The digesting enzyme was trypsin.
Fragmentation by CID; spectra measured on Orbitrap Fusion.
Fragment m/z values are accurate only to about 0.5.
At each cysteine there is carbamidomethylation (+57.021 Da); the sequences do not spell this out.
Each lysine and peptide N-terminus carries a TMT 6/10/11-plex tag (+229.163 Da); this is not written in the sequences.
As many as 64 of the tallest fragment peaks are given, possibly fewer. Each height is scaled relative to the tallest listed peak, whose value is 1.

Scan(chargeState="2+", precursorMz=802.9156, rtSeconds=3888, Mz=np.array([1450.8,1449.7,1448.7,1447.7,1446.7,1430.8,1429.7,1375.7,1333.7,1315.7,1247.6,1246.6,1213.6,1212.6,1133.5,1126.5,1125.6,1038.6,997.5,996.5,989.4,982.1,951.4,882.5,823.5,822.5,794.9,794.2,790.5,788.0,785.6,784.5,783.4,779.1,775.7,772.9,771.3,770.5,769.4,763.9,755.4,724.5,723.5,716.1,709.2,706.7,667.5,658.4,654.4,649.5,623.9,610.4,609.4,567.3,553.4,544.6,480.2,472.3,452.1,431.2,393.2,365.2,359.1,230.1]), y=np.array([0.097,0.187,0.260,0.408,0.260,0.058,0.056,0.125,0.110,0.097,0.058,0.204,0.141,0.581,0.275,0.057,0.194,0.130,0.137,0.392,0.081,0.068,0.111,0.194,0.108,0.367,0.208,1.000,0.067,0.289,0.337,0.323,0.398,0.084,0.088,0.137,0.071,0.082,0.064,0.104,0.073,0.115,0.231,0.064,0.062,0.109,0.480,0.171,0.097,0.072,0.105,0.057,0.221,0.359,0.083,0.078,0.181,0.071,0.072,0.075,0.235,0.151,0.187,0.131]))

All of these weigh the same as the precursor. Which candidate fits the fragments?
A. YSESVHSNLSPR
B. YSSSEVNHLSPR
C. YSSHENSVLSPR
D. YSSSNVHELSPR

B
How many b and y ions does each candidate match? 16 for A, 23 for B, 16 for C and 17 for D.

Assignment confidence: 0.99
Peaks accounted for: [(359.1, "y3"), (365.2, "a1"), (393.2, "b1"), (472.3, "y4"), (480.2, "b2"), (567.3, "b3"), (609.4, "y5"), (610.4, "y5 13C"), (623.9, "b9++"), (654.4, "b4"), (667.5, "b10++"), (716.1, "b11++"), (723.5, "y6"), (724.5, "y6 13C"), (755.4, "a5"), (783.4, "b5"), (794.2, "parent-H2O++"), (794.9, "parent-NH3++"), (822.5, "y7"), (823.5, "y7 13C"), (882.5, "b6"), (951.4, "y8"), (996.5, "b7"), (997.5, "b7 13C"), (1038.6, "y9"), (1125.6, "y10"), (1126.5, "y10 13C"), (1133.5, "b8"), (1212.6, "y11"), (1213.6, "y11 13C"), (1246.6, "b9"), (1247.6, "b9 13C"), (1315.7, "b10-H2O"), (1333.7, "b10"), (1430.8, "b11")]